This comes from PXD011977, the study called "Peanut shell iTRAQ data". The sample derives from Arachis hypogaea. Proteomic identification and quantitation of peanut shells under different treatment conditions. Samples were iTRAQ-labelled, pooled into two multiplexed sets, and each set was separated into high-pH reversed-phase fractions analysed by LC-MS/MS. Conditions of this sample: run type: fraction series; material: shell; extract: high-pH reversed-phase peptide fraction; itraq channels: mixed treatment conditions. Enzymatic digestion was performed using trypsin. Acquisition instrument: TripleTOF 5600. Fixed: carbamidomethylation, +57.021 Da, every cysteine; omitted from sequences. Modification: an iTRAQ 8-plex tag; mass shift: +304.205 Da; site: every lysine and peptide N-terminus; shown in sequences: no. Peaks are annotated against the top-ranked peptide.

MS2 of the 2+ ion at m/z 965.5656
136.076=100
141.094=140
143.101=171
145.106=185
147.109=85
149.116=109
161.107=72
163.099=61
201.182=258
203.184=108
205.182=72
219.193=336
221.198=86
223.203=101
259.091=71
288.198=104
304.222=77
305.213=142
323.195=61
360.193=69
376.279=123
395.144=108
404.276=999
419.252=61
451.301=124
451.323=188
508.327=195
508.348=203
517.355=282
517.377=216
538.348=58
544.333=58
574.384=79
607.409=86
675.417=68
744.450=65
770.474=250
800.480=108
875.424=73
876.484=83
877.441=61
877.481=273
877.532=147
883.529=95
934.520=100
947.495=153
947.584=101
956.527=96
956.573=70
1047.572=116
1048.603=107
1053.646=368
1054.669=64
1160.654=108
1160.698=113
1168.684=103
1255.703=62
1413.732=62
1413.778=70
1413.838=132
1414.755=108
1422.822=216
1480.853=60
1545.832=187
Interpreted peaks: 136.08 -> imm Y | 305.21 -> intact tag | 404.28 -> b1 | 451.32 -> y1 | 508.35 -> y2 | 517.36 -> b2 | 574.38 -> b3 | 607.41 -> y3 | 744.45 -> b5-H2O | 770.47 -> y4 | 877.48 -> b6 | 934.52 -> b7 | 956.57 -> prec-H2O^2+ | 1053.65 -> y7 | 1160.70 -> b9 | 1168.68 -> y8 | 1255.70 -> y9 | 1413.78 -> y11 | 1422.82 -> b11
Peptide candidates:
#1 VIGTSN[Deamidated]GIIYVGK | secure, 99%
Mass error: -11.9 ppm
Explained intensity: 43%
Backbone bonds with an ion: 11 of 12